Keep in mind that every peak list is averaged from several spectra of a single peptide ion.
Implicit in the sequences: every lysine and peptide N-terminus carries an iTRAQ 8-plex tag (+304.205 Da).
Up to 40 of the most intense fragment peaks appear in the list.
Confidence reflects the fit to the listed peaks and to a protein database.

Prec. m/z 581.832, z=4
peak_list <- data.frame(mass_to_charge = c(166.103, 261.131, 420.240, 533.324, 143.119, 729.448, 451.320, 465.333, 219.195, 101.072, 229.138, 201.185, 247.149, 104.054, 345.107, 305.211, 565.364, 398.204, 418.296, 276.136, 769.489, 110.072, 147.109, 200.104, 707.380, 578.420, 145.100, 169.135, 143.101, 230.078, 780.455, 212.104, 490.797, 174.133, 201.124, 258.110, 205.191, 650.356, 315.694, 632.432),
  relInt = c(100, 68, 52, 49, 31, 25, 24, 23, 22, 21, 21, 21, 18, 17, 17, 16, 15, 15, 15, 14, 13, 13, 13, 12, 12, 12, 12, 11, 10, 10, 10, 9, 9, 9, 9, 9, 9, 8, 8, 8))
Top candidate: DIPVFQEVAQLSQNK (0.90)
Modified residues: only the fixed ones
Molecular formula: C90[13C]14H170N26[15N]2O31
Explained intensity: 27%
Cleavages seen: 6 of 14
Protein: HTH-type transcriptional regulator GadX (gadX, P37639)
Residues whose order the peaks leave open: P3-V4, F5-L11, S12-Q13
Assigned peaks: {"420.240": "b1", "533.324": "b2", "729.448": "b4", "451.320": "y1", "101.072": "Imm-Q", "305.211": "whole tag", "565.364": "y2", "780.455": "y4"}

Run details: Material from Escherichia coli was analysed. Precursors were fragmented using HCD.